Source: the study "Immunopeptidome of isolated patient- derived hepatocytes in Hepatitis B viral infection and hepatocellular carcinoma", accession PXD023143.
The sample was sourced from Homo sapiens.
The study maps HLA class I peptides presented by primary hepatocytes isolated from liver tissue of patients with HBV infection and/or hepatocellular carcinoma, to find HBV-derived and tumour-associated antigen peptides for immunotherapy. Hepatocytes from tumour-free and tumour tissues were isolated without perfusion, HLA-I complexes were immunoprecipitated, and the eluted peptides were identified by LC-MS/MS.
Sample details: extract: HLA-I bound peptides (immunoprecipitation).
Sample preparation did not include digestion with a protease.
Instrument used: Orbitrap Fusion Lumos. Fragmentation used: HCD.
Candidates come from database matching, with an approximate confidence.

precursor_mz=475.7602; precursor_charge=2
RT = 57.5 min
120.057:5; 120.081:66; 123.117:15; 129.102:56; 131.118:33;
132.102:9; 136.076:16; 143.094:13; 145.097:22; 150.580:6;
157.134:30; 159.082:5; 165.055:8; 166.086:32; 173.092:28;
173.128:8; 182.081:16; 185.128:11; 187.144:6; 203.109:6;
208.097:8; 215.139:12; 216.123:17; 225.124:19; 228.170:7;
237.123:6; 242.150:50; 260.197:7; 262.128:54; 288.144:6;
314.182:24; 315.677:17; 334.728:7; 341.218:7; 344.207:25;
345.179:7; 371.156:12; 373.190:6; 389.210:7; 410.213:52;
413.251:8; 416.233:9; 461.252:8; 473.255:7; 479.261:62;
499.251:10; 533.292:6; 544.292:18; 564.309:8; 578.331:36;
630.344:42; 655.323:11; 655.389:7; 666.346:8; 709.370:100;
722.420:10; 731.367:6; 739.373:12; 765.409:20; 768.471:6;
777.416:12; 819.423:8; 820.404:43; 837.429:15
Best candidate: IQMVKGGAF
Match confidence: 99%
Calculated monoisotopic mass: 949.5055 Da | Explained intensity: 39% | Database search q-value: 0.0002 | Source protein: EH domain-containing protein 3 (EHD3, Q9NZN3) | Species: Homo sapiens | Neutral mass: 949.506 Da | Residues whose order the peaks leave open: K5-G7
Peaks accounted for:
y1	166.086
y2	237.123
y5	479.261
y6	578.331
y7	709.370
y8	837.429
b2	242.150
b3	373.190
y8-NH3	820.404
b2-NH3	225.124
internal-KGGA	314.182
internal-MVKG	416.233
F immonium	120.081